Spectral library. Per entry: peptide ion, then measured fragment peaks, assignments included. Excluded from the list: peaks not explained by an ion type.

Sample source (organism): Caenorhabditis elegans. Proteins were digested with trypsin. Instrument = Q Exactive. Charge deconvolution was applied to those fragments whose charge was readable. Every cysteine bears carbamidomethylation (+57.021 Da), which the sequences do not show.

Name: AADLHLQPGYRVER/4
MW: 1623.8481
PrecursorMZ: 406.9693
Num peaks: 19
143.0814 64 b2
155.0810 16 internal PG
175.1188 106 y1
223.1553 53 internal LH-CO
251.1501 112 internal LH
366.1776 58 internal DLH
443.2361 14 b9-H2O(2+)
493.7609 33 y8-H2O(2+)
542.3035 16 y4-NH3
859.4375 81 y7-NH3
876.4670 301 y7
987.5016 96 y8-NH3
1004.5272 239 y8
1254.6683 999 y10
1367.7539 148 y11
1465.7593 17 y12-NH3
1482.7809 173 y12
1535.8005 32 y13-H2O
1553.8164 161 y13
Conf.: almost certain, 99%